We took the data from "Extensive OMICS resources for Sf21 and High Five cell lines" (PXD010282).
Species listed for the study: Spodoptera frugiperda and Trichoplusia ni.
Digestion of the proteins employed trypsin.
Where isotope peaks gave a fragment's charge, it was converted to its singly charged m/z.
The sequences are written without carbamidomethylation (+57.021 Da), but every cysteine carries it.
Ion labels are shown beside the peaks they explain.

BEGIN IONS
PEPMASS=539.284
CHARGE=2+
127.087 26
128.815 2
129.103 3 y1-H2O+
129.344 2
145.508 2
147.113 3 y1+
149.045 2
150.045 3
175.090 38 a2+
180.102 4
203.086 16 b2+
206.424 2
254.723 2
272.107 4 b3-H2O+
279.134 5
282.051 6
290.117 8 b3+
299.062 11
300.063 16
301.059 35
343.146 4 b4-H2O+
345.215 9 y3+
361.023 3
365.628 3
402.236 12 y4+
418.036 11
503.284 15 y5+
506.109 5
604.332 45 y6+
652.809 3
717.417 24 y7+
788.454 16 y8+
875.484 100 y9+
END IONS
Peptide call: AMSAITTGPTK (prob. 0.99)
Matched intensity: 67%
Backbone bonds with an ion: 8 of 10
Source protein: THO complex subunit 4 isoform X1 (LOC113499040, A0A7E5W3G4)
Residues: 101-111
Taxon: Trichoplusia ni
Neutral mass: 1076.553 Da
Peptide ends: one end was not made by the enzyme
Residues the ladder does not order: A1-M2, P9-T10